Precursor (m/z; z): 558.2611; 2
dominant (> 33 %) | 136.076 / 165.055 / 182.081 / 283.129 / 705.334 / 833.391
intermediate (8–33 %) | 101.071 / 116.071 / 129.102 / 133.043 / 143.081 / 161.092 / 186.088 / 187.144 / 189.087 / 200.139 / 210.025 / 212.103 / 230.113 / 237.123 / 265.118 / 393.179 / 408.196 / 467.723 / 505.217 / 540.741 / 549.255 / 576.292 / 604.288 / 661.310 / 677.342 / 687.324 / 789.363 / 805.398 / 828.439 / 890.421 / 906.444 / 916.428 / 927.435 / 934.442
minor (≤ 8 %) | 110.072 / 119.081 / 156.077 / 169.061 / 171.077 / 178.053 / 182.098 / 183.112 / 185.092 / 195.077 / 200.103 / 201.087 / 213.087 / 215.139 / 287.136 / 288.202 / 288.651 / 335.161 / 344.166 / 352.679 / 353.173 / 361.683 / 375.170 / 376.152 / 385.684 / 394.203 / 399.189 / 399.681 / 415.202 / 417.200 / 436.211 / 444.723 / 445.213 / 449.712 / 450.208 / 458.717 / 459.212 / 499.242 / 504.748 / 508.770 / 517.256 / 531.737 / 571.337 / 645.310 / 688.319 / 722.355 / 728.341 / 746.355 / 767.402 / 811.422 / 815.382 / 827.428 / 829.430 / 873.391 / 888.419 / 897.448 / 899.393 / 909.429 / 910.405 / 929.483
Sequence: STC(+57.02)RVTQTY (confidence 99%)
PTMs: carbamidomethylation on C3
Calculated mass: 1114.5077 Da
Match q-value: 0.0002
Source protein: Alkyldihydroxyacetonephosphate synthase, peroxisomal (AGPS, O00116)
Position in protein: 563-571
Measured neutral mass: 1114.508 Da
Fragment matches:
- imm Q, 101.07
- imm C(cam), 133.04
- imm Y, 136.08
- a2, 161.09
- b2-H2O, 171.08
- y1, 182.08
- b2, 189.09
- internal-TQ-H2O, 212.10
- internal-TQ, 230.11
- y2-H2O, 265.12
- y2, 283.13
- b6-H2O^2, 344.17
- b6^2, 353.17
- y3-H2O, 393.18
- b7-H2O^2, 408.20
- b7^2, 417.20
- b8-H2O^2, 458.72
- b8-NH3^2, 459.21
- b8^2, 467.72
- b4, 505.22
- internal-TC(+57.02)RV, 517.26
- prec-H2O^2, 549.26
- a5, 576.29
- b5, 604.29
- a6, 677.34
- b6-H2O, 687.32
- b6, 705.33
- y6, 767.40
- a7, 805.40
- b7-H2O, 815.38
- b7, 833.39
- a8, 906.44
- y7-H2O, 909.43
- y7-NH3, 910.41
- b8-H2O, 916.43
- y7, 927.44
- b8, 934.44

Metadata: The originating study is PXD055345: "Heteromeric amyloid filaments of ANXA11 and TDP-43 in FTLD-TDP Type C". Sample species: Homo sapiens. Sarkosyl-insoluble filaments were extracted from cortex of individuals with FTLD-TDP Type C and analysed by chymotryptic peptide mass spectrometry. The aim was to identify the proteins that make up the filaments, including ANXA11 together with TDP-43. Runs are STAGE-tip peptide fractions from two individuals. Sarkosyl-insoluble filaments, HFIP disassembly, urea, reduction/alkylation, chymotrypsin digestion, STAGE-tip fractionation (5-60% MeCN), nanoLC C18, Q Exactive Plus, DDA top15. The sample: material: prefrontal cortex, sarkosyl-insoluble filament extract; clinical group: FTLD-TDP type C; extract: sarkosyl-insoluble, chymotrypsin digest; fraction: 1. The proteins had been digested by chymotrypsin. Peptides were fragmented with HCD and the spectra were recorded on Q Exactive Plus.